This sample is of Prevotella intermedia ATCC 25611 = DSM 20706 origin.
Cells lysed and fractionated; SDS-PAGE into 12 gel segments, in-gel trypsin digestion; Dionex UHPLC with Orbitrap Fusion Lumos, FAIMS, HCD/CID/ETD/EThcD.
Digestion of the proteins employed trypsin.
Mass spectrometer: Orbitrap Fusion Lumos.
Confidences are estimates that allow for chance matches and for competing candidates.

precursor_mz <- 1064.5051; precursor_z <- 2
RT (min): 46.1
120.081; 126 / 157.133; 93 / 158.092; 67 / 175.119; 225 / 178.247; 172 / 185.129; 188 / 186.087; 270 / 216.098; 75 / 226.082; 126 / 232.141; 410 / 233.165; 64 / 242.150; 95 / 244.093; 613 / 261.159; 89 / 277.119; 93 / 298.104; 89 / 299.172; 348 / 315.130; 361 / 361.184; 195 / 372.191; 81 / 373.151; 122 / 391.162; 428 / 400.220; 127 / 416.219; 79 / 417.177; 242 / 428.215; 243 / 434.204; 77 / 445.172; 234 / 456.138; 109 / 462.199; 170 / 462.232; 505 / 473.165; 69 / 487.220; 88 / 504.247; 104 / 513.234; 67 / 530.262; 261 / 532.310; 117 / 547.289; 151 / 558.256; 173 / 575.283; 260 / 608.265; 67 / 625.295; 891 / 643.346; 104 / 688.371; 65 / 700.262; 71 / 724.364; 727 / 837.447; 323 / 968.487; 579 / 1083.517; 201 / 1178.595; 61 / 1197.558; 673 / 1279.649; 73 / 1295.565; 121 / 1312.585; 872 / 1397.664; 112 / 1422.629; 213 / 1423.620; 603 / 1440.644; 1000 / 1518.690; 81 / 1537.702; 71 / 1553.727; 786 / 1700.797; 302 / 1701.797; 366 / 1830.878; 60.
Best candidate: IANEFLQDNDMIVYTEGR (confidence 0.99)
PTMs: none
Molecular formula: C92H142N24O32S
Backbone bonds with an ion: 16 of 17
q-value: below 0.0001
Observed mass: 2126.996 Da
Stretches of unproven order: I1-A2
Matched peaks:
120.08  imm. F
157.13  a2
158.09  y1-NH3
175.12  y1
185.13  b2
186.09  AN internal
216.10  NE-CO internal
226.08  NE-H2O internal
232.14  y2
233.17  FL-CO internal
242.15  LQ internal
244.09  NE internal
261.16  FL internal
277.12  EF internal
299.17  b3
315.13  ANE internal
361.18  y3
373.15  NEF-H2O internal
391.16  NEF internal
400.22  a4
428.22  b4
462.20  ANEF internal
462.23  y4
473.17  QDND internal
504.25  NEFL internal
547.29  a5
558.26  b5-NH3
575.28  b5
608.27  y5-NH3
625.30  y5
688.37  b6
724.36  y6
837.45  y7
968.49  y8
1083.52  y9
1197.56  y10
1295.57  y11-NH3
1312.59  y11
1422.63  y12-H2O
1423.62  y12-NH3
1440.64  y12
1553.73  y13
1700.80  y14
1701.80  y14 13C